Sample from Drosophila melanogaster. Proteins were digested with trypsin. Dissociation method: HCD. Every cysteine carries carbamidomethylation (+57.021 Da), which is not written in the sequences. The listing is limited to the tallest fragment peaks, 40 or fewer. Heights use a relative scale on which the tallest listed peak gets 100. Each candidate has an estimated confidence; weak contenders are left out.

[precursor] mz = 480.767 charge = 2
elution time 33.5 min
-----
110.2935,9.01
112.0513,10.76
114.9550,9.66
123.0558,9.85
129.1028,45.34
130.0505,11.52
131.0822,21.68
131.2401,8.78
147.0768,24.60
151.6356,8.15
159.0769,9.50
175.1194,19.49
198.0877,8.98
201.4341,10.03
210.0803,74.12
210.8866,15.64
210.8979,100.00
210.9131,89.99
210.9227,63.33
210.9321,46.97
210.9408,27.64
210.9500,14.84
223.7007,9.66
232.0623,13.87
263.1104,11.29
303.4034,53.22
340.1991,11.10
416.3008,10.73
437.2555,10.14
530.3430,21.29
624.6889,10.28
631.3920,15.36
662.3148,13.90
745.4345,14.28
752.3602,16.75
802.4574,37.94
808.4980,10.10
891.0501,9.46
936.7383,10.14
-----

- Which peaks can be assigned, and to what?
  131.0822 is a(2), 159.0769 is b(2), 175.1194 is y(1), 198.0877 is b(3)-H2O, 416.3008 is y(3), 530.3430 is y(4), 631.3920 is y(5), 745.4345 is y(6), 802.4574 is y(7)

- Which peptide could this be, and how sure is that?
  ASGNTNLKR
Est. probability: 0.99

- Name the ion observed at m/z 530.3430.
  The peak at m/z 530.3430 is the ion y(4), which here means the last 4 residues (NLKR), charge 1+.

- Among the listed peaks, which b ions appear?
  b2.

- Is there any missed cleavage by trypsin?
  missed=1; after K8.